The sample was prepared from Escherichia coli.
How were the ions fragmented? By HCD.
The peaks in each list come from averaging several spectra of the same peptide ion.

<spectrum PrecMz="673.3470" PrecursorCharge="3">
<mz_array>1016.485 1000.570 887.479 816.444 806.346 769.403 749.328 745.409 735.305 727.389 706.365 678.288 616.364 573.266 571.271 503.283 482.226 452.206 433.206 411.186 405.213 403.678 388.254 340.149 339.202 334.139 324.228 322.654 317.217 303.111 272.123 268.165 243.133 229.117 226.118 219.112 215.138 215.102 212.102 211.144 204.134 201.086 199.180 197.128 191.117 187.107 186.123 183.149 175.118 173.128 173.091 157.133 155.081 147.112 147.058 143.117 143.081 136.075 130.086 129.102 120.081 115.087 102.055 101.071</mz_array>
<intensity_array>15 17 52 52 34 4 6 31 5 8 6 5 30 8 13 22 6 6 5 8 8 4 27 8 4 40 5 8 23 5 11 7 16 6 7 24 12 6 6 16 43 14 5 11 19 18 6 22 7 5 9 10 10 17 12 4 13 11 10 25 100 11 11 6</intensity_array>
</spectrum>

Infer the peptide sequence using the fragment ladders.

Precursor m/z 673.3470 at 3+ works out to 2017.019 Da neutral mass.

y series, reading in from the C-terminus, initial value water plus a proton (19.018):
y1 147.112: +128.094 = K
y2 204.134: +57.022 = G
y3 317.217: +113.083 = L/I
y4 388.254: +71.037 = A
y5 503.283: +115.029 = D
y6 616.364: +113.081 = L/I
y7 745.409: +129.045 = E
y8 816.444: +71.035 = A
y9 887.479: +71.035 = A
y10 1000.570: +113.091 = L/I
Step from the final y ion to the whole peptide (MH+): 1017.46 = a gap of unknown composition

b-ion ladder, read starting at the N-terminus, from a single proton (1.007):
b2 219.112: +218.105 = perhaps A + F (order unknown)
b3 334.139: +115.027 = D
b4 433.206: +99.067 = V
b(n) 735.305: +302.099 = a gap of unknown composition

Between the cleavages of b 735.305 and y 1000.570, by the precursor mass: 283.16 = a gap of unknown composition

That gives <gap 218.105>DV<gap 302.099><gap 283.16>LAAELDALGK; these steps do not settle the rest. Mass does not tell L from I, so L stands for either.

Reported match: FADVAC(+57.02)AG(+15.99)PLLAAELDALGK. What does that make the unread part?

The gap of 218.105 is FA, calculated 218.106.
The gap of 302.099 is AC(+57.02)A, calculated 302.105.
The gap of 283.16 is G(+15.99)PL, calculated 283.153.
Its calculated mass is 2017.019 Da, and the precursor gives 2017.019.

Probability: 99%
Peak identities: 147.112: y1 | 204.134: y2 | 317.217: y3 | 388.254: y4 | 503.283: y5 | 616.364: y6 | 745.409: y7 | 816.444: y8 | 887.479: y9 | 1000.570: y10 | 219.112: b2 | 334.139: b3 | 433.206: b4 | 735.305: b7 | 129.102: y1-H2O | 130.086: y1-NH3 | 186.123: y2-H2O | 187.107: y2-NH3 | 727.389: y7-H2O | 191.117: a2 | 405.213: a4 | 115.087: internal-AA-CO | 143.081: internal-AA | 173.091: internal-AE-CO | 183.149: internal-PL-CO | 201.086: internal-AE | 211.144: internal-PL | 215.102: internal-DV | 215.138: internal-EL-CO | 229.117: internal-LD | 243.133: internal-EL | 272.123: internal-AAE | 303.111: internal-AC(+57.02)A | 324.228: internal-PLL | 102.055: imm E | 120.081: imm F